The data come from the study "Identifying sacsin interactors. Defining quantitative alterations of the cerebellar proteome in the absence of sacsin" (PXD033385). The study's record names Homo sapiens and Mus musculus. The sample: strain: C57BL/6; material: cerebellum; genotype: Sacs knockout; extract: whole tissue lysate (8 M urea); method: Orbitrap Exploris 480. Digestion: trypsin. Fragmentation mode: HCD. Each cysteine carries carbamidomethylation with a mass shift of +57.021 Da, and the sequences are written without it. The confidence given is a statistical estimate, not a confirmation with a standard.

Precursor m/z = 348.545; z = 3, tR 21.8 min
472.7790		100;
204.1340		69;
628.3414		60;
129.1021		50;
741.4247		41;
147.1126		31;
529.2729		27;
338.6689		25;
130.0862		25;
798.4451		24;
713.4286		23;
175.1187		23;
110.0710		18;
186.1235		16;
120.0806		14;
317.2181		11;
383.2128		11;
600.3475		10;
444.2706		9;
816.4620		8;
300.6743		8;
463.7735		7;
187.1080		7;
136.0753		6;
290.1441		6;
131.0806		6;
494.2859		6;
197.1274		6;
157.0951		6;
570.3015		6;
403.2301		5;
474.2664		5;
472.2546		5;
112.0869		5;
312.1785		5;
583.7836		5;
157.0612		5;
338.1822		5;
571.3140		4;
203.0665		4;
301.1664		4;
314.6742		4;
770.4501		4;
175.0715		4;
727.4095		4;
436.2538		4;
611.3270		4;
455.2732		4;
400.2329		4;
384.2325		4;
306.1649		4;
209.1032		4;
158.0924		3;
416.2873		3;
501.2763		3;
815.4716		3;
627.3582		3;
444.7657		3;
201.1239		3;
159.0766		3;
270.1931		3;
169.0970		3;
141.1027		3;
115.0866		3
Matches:
#1 VGSRVEVIGK (prob. 0.99)
Modified residues: none; Formula: C45H82N14O14; Calculated mass: 1042.6135 Da; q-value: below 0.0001; Residues the ladder does not order: S3-R4, V5-E6
Peak assignments: 147.1126 -> y1+ +K, 204.1340 -> y2+ +G, 317.2181 -> y3+ +I, 416.2873 -> y4+ +V, 444.2706 -> y8++, 472.7790 -> y9++ +G, 157.0951 -> b2+ +VG, 400.2329 -> b4+ +SR, 628.3414 -> b6+ +VE, 314.6742 -> b6++, 727.4095 -> b7+ +V, 130.0862 -> y1-NH3+, 186.1235 -> y2-H2O+, 187.1080 -> y2-NH3+, 463.7735 -> y9-H2O++, 129.1021 -> a2+, 600.3475 -> a6+, 472.2546 -> SRVE internal, 112.0869 -> imm R-NH3